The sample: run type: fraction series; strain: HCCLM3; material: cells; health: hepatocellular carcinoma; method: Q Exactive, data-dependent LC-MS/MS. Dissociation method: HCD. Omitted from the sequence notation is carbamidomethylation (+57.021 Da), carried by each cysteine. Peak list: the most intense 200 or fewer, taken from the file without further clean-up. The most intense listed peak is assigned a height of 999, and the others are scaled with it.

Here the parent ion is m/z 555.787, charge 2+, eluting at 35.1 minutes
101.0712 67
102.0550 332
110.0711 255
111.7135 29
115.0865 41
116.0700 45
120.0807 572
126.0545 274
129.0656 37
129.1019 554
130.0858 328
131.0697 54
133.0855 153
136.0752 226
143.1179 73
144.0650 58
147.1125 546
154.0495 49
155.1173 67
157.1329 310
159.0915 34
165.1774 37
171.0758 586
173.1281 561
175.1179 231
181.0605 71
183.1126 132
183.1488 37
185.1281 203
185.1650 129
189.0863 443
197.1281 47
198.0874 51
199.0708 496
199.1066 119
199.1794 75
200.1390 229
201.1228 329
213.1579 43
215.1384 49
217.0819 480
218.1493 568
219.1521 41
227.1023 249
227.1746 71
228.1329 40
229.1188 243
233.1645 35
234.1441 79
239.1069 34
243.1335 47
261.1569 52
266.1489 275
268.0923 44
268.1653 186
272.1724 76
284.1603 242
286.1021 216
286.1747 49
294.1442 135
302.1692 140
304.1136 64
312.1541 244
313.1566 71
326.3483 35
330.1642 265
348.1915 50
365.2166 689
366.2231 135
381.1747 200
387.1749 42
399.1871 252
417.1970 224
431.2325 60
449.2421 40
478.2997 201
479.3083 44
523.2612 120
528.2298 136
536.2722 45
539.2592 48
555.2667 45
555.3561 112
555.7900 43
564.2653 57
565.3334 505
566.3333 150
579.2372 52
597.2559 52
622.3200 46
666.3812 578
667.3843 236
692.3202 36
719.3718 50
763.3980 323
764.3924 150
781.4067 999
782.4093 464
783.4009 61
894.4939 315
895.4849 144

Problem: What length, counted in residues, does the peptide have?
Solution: The peptide is 10 residues long.

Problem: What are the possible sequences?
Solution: {"ESLDTSLFAK": "99%"}

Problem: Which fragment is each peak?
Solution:
147.1125 → y1 +K
218.1493 → y2 +A
365.2166 → y3 +F
478.2997 → y4 +L
565.3334 → y5 +S
666.3812 → y6 +T
781.4067 → y7 +D
894.4939 → y8 +L
217.0819 → b2 +ES
330.1642 → b3 +L
129.1019 → y1-H2O
130.0858 → y1-NH3
200.1390 → y2-H2O
201.1228 → y2-NH3
348.1915 → y3-NH3
763.3980 → y7-H2O
199.0708 → b2-H2O
312.1541 → b3-H2O
528.2298 → b5-H2O
102.0550 → a1
189.0863 → a2
302.1692 → a3
555.7900 → precursor++
229.1188 → int. LD
233.1645 → int. LF-CO
261.1569 → int. LF
286.1021 → int. DTS-H2O
304.1136 → int. DTS
417.1970 → int. SLDT
120.0807 → imm. F
219.1521 → y2 iso1
313.1566 → b3-H2O iso1
366.2231 → y3 iso1
566.3333 → y5 iso1
667.3843 → y6 iso1
782.4093 → y7 iso1

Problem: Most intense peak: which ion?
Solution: The ion y7 accounts for m/z 781.4067: the last 7 residues (DTSLFAK), charge 1+.

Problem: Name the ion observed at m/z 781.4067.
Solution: The signal at m/z 781.4067 is annotated y7: the last 7 residues (DTSLFAK), charge 1+.

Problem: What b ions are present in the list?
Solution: b2 and b3.

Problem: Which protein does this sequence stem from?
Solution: Splicing factor 3A subunit 3 (SF3A3, Q12874), residues 294 to 303.